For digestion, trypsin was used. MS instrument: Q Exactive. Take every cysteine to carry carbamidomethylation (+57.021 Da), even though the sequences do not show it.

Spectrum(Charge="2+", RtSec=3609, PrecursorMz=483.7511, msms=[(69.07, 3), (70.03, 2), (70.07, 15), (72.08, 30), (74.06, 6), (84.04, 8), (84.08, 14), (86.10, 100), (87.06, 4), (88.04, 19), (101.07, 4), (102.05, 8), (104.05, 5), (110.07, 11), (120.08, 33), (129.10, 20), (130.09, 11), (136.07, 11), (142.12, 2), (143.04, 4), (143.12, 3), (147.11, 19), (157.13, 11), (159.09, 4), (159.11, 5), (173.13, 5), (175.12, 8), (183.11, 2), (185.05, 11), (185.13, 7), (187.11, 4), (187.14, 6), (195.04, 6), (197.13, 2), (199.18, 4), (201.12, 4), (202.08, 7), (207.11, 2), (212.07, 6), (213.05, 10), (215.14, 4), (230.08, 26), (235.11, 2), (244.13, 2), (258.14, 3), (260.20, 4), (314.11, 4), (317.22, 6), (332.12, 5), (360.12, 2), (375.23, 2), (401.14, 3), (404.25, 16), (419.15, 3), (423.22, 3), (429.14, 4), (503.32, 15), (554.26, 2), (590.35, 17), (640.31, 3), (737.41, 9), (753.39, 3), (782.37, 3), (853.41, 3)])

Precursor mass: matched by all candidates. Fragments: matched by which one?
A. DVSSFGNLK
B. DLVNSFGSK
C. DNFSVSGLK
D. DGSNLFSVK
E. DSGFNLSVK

C: DNFSVSGLK. b and y ion matches: 2 for A, 1 for B, 8 for C, 1 for D and 1 for E.

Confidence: fairly confident, 90%
Assignments: [(147.11, "y1"), (260.20, "y2"), (317.22, "y3"), (404.25, "y4"), (503.32, "y5"), (590.35, "y6"), (737.41, "y7"), (230.08, "b2"), (129.10, "y1-H2O"), (130.09, "y1-NH3"), (212.07, "b2-H2O"), (213.05, "b2-NH3"), (360.12, "b3-NH3"), (88.04, "a1"), (202.08, "a2"), (159.11, "internal SV-CO"), (187.11, "internal SV"), (207.11, "internal FS-CO"), (235.11, "internal FS"), (244.13, "internal VSG"), (258.14, "internal SGL"), (72.08, "imm(V)"), (84.08, "imm(K-NH3)"), (86.10, "imm(L/I)"), (87.06, "imm(N)"), (120.08, "imm(F)")]